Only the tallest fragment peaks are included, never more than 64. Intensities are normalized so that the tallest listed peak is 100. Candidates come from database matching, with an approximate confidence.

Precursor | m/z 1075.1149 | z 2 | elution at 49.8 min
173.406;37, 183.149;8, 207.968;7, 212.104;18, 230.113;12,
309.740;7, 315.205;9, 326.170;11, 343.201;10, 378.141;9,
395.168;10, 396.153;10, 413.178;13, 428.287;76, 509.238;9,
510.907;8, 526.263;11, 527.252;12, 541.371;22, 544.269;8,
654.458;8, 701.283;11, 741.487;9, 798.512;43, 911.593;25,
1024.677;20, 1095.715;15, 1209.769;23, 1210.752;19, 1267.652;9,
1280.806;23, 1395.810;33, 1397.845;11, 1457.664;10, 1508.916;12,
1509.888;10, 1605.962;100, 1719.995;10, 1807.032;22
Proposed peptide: ASALSNPIN[+0.9840]ANALLGSILPALK (0.90); or ASALSNPINAN[+0.9840]ALLGSILPALK (0.05)
The peaks do not settle the modification site.
Modifications: deamidation on N9
Calculated monoisotopic mass: 2148.2154 Da
Cleavages seen: 16 of 21
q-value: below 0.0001
Protein match: Putative transcriptional regulator YvhJ (yvhJ, A0A0D8FXJ1)
Precursor neutral mass: 2148.215 Da
Order taken from the database: A1-A3, P19-K22
Assigned peaks (top candidate): y16 (1605.962), y4 (428.287), y8 (798.512), y14 (1395.810), y9 (911.593), y12 (1209.769), y13 (1280.806), y5 (541.371), y18 (1807.032), y10 (1024.677), b3-H2O (212.104), y11 (1095.715), y15 (1508.916), b6-NH3 (527.252), b3 (230.113), internal PIN[+0.9840] (326.170), b6-H2O (526.263), y17 (1719.995), b4 (343.201), y7 (741.487), a4 (315.205), y6 (654.458), b6 (544.269)

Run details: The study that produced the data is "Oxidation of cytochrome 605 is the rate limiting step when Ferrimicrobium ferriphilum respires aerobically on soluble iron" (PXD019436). Sample organism: Ferrimicrobium acidiphilum DSM 19497. Cleavage enzyme: trypsin. Acquired on Orbitrap Fusion with HCD.